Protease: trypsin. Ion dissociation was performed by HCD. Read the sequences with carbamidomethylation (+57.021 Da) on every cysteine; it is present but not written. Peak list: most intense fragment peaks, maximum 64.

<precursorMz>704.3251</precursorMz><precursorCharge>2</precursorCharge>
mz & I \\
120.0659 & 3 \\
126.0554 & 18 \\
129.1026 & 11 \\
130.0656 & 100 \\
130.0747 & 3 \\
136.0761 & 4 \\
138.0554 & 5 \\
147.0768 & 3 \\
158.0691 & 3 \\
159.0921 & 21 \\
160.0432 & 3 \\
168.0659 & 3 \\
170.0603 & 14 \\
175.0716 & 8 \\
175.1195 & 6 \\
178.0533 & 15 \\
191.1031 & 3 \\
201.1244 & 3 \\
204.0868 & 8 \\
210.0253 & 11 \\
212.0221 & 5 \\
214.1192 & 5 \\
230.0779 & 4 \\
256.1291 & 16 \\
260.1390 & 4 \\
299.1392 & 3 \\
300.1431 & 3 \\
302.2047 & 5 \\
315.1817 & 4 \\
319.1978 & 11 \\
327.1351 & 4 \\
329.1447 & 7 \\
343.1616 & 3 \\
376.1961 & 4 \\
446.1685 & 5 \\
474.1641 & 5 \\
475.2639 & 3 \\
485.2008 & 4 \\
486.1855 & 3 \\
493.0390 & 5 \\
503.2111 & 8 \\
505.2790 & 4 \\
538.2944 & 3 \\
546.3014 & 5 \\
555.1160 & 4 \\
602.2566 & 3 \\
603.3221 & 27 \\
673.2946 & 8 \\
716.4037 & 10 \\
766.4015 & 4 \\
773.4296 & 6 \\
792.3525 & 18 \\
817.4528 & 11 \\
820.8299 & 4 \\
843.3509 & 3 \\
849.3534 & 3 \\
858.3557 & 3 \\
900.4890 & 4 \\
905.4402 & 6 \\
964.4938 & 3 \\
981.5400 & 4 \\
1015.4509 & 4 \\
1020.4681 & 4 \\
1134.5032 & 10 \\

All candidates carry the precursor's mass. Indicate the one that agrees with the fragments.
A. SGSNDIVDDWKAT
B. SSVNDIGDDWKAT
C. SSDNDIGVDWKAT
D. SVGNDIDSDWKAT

Option B: SSVNDIGDDWKAT. How many b and y ions match? 4 for A, 10 for B, 5 for C and 4 for D.

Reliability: high, 99%
Fragment matches: 120.07 is y1, 147.08 is a2, 159.09 is immonium W, 175.07 is b2, 191.10 is y2, 256.13 is b3-H2O, 319.20 is y3, 329.14 is internal VND, 343.16 is internal NDI, 474.16 is internal GDDW, 485.20 is b5-H2O, 486.19 is b5-NH3, 503.21 is b5, 505.28 is y4, 792.35 is y7, 905.44 is y8, 1020.47 is y9, 1134.50 is y10